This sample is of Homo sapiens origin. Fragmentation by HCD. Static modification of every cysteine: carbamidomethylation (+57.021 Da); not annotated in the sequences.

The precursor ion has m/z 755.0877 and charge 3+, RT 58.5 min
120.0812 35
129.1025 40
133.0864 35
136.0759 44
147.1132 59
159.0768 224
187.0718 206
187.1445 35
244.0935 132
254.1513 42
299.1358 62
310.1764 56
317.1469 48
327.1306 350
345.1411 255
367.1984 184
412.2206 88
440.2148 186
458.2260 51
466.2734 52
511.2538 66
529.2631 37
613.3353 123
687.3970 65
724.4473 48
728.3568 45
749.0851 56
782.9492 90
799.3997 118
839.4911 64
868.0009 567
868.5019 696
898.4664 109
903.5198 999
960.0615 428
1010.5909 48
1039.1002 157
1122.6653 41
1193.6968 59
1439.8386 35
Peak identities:
y20++	1010.59
y21++ +G	1039.10
b2 +DA	187.07
b3 +G	244.09
a2	159.08
precursor-H2O+++	749.09
Assignment: DAGVIAGLN(+0.98)VLRIINEPTAAAIA [unlikely, 25%]; DAGVIAGLNVLRIIN(+0.98)EPTAAAIA [unlikely, 20%]; another sequence or form [possible, 55%]
These differ only in where the modification sits.